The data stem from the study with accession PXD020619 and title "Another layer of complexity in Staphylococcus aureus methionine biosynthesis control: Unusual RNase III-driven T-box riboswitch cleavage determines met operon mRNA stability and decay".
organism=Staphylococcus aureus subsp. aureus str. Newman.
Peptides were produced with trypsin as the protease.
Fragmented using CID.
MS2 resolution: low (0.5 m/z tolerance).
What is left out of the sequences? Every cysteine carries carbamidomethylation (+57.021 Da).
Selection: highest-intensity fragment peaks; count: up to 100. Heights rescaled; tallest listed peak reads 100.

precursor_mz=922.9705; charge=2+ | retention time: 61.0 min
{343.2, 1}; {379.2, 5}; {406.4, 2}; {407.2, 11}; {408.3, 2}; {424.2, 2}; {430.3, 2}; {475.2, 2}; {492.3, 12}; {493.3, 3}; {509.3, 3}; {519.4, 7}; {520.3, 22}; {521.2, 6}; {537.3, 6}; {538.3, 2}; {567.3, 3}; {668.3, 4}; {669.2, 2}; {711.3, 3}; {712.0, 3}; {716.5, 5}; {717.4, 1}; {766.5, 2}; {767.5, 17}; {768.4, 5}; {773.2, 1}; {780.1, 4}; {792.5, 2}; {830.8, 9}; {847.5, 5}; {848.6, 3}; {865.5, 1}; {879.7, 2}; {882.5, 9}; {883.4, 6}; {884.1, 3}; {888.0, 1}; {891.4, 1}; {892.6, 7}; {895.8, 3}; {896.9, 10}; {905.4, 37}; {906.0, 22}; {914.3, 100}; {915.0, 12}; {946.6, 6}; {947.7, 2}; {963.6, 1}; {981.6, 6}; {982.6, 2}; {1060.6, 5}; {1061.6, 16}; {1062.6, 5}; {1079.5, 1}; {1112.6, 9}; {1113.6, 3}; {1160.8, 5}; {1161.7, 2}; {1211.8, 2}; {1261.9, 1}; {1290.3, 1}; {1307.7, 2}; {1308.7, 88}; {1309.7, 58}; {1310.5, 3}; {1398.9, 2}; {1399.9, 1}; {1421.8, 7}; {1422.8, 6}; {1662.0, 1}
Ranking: {"QGTHLPVMVDVTHSTGR(+10)": 0.99}
Modified residues: a heavy SILAC label on R17
Precursor error: +1.4 ppm
Matched intensity: 75%
Backbone bonds with an ion: 11 of 16
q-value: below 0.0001
Species: Staphylococcus aureus
Neutral mass: 1843.926 Da
Annotation: parent-H2O 2+ (914.3); y12 (1308.7); y12 isotope (1309.7); b5-NH3 (520.3); y7 (767.5); b10-NH3 (1061.6); b4-NH3 (407.2); y15 2+ (830.8); y10 (1112.6); y8 (882.5); y13 (1421.8); b5-H2O (519.4); y8 isotope (883.4); b9-NH3 (946.6); y9 (981.6); b5 (537.3); b5-NH3 isotope (521.2); y13 isotope (1422.8); b10-NH3 isotope (1062.6); b11-NH3 (1160.8); b7-NH3 (716.5); y7 isotope (768.4); b10-H2O (1060.6); b8-NH3 (847.5); y6 (668.3); y14 2+ (780.1); y10 isotope (1113.6); b8-NH3 isotope (848.6); y5 (567.3); a5 (509.3); y6 isotope (669.2); b9-NH3 isotope (947.7); y4 (430.3); y9 isotope (982.6); b5 isotope (538.3); b11-NH3 isotope (1161.7); b4-NH3 isotope (408.3); b7-NH3 isotope (717.4)